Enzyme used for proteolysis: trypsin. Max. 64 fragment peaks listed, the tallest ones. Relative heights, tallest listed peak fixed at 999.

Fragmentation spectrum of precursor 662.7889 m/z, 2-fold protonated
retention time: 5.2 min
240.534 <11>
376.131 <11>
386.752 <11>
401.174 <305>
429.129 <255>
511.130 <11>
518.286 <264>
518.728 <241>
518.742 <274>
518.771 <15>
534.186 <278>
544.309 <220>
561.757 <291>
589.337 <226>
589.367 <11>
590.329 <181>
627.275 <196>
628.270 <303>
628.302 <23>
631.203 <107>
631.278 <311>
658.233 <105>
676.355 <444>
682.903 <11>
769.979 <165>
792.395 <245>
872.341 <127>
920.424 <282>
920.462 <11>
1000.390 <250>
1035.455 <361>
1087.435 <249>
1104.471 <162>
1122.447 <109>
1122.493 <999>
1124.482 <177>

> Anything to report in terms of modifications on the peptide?
No modifications to list.

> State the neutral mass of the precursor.
1323.563 Da. Working: subtract the proton mass 1.00728 from the m/z, then multiply by 2.

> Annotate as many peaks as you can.
518.286 y_4+, 589.337 y_5+, 676.355 y_6+, 920.424 y_8+, 1035.455 y_9+, 1122.493 y_10+, 561.757 y_10++, 627.275 y_11++, 534.186 b_5+, 1104.471 y_10-H2O+, 631.203 b_6-H2O+

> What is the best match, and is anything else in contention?
AMSDEDSAKNEK, 0.99

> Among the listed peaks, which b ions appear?
b5.

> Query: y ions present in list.
y4, y5, y6, y8, y9, y10 and y11.

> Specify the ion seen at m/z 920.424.
mz=920.424; ion=y_8+; description=the last 8 residues (EDSAKNEK), charge 1+